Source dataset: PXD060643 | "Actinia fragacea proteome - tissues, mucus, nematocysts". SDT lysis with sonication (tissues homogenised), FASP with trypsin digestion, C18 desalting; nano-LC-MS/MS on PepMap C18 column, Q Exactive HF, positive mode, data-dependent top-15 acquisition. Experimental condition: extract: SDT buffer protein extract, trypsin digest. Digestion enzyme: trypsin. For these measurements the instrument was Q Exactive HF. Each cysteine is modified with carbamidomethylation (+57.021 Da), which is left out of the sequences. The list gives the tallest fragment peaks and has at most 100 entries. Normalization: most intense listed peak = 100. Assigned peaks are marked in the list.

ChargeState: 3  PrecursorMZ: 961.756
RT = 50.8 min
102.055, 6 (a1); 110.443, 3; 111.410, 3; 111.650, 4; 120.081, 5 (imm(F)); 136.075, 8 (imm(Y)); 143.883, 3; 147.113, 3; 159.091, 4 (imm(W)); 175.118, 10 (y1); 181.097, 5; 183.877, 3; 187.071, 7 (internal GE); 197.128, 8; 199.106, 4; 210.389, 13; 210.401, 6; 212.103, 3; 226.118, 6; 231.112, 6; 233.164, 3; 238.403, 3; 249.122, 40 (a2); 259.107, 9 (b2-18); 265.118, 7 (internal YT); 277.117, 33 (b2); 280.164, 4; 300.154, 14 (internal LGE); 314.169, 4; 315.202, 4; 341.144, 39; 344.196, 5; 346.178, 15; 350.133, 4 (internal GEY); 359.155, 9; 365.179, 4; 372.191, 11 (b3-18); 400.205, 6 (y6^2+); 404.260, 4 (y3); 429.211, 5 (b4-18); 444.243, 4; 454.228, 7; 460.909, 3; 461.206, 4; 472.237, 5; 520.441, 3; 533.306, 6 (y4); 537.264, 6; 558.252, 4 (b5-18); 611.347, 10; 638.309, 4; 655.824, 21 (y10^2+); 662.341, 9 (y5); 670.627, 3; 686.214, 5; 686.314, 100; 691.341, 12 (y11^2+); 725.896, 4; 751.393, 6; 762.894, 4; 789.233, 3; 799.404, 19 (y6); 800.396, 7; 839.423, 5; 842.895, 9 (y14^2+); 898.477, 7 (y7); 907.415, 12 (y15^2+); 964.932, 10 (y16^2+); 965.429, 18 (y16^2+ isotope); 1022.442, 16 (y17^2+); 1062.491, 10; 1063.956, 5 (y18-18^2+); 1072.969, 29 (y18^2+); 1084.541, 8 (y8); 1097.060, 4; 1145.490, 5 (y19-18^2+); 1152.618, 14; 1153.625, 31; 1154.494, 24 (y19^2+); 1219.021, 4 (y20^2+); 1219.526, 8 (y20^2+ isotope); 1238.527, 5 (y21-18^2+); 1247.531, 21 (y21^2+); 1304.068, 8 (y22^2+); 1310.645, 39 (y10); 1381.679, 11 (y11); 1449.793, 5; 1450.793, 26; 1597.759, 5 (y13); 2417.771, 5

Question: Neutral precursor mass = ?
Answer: 2882.246 Da, from (m/z − 1.00728) × 3.

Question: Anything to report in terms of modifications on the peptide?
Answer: No.

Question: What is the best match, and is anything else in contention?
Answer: EFLGEYTDDESSEAPEWVHEETKR (0.99)

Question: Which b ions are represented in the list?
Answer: b2.

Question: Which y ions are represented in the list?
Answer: y1, y3, y4, y5, y6, y7, y8, y10, y11, y13, y14, y15, y16, y17, y18, y19, y20, y21 and y22.